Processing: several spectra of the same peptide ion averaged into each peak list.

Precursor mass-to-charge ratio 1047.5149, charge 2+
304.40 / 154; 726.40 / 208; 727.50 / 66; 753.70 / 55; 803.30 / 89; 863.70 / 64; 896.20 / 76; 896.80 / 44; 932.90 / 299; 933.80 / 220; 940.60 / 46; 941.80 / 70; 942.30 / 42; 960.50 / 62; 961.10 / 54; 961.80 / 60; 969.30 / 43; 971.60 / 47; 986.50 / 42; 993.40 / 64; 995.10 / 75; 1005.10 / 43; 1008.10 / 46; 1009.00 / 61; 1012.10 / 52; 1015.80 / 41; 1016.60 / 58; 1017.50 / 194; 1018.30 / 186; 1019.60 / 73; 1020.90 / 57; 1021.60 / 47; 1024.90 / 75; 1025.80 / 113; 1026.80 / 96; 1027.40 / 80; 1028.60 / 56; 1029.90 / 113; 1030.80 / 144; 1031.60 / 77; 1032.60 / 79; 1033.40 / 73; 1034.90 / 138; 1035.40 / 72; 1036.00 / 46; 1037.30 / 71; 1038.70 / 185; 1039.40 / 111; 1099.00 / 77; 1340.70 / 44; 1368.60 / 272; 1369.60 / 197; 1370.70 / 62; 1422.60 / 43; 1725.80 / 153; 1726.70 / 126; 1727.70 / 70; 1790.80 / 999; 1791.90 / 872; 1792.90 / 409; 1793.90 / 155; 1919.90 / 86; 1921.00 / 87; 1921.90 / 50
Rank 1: VLRPGGAFYFMEHVADER
Estimated probability: 99%
Next best: -
PTMs: none; Explained intensity: 48%; Bond coverage: 6 of 17
Fragment matches: {"304.40": "y2", "726.40": "y6", "986.50": "y8", "1725.80": "y15", "863.70": "y15^2+", "1368.60": "b12", "803.30": "b14^2+", "1790.80": "b16", "1919.90": "b17", "960.50": "b17^2+", "969.30": "y8-NH3", "1340.70": "a12", "1038.70": "precursor-H2O^2+", "1039.40": "precursor-NH3^2+", "727.50": "y6 isotope", "1369.60": "b12 isotope", "1726.70": "y15 isotope", "1791.90": "b16 isotope", "1921.00": "b17 isotope"}

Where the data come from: Species: Rattus norvegicus. Fragmented using CID. Fragment tolerance: 0.5 m/z.